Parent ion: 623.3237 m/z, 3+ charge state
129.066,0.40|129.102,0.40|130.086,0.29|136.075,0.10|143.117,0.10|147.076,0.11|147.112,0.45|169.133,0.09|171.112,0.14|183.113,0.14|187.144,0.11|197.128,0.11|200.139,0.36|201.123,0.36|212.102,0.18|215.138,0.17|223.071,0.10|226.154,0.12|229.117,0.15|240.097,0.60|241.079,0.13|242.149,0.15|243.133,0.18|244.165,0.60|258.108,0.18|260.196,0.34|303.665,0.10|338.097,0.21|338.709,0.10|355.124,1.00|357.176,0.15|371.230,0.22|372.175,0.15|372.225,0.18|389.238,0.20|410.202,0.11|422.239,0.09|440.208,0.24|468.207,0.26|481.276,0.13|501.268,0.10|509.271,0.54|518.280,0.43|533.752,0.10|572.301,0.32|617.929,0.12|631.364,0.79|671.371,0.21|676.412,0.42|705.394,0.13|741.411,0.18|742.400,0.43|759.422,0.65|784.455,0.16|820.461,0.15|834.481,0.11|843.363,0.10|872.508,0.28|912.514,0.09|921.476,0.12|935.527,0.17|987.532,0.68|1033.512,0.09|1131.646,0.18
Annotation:
ion	m/z
y1	147.112
y2	244.165
y4	372.225
y5	501.268
y6	572.301
y7	671.371
y8	784.455
y9	912.514
b2	171.112
b8	843.363
y1-H2O	129.102
y1-NH3	130.086
y2-H2O	226.154
b10-H2O++	533.752
a2	143.117
Top candidate: LGTAM[+15.9949]SHEIQLVAEGAPK
Confidence: 0.99
Mods: oxidation on M5
Molecular formula: C80H134N22O27S
Error: -0.9 ppm
Intensity explained: 21%
Bonds covered: 10 of 17
Neutral mass: 1866.949 Da
Residues the ladder does not order: L1-G2, T3-E8, G15-A16
Probably mixed in: NLPPSGAVPVTGTPPHVVK/3 at m/z 623.02, with b4 422.239, b5 509.271, y6 676.412, y8 834.481, y9 935.527, y11 1131.646

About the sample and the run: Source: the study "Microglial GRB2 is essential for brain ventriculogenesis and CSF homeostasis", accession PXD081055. Sample origin: Mus musculus. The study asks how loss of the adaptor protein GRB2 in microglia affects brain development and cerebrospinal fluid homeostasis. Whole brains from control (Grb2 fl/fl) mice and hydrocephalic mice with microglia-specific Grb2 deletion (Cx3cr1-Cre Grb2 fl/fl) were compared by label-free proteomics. Experimental condition: material: whole brain; genotype: wild type (Grb2 fl/fl control). Proteins were cut into peptides with trypsin. The spectra come from Q Exactive Plus, and fragmentation was by HCD.